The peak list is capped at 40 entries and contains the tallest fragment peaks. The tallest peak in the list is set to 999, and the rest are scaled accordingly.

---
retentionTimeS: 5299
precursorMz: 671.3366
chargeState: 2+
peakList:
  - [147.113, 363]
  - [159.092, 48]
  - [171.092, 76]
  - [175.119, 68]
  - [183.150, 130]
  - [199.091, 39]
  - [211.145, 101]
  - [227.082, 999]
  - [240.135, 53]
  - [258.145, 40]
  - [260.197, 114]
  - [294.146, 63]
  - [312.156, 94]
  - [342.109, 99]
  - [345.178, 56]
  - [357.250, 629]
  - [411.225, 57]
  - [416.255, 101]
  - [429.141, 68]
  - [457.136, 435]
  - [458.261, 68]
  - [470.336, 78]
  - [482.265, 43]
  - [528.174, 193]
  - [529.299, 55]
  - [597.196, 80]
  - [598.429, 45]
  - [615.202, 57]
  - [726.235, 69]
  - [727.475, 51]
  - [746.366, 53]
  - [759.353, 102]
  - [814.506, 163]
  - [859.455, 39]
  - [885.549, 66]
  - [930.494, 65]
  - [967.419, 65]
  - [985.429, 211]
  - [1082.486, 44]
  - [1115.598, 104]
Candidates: unassigned
Precursor neutral mass: 1340.659 Da

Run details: This one is from Bombyx mori. Experimental condition: material: whole animal; time: egg, freshly laid (white); stage: egg. The digesting enzyme was trypsin. The instrument was Orbitrap Exploris 480, and the fragmentation method was HCD.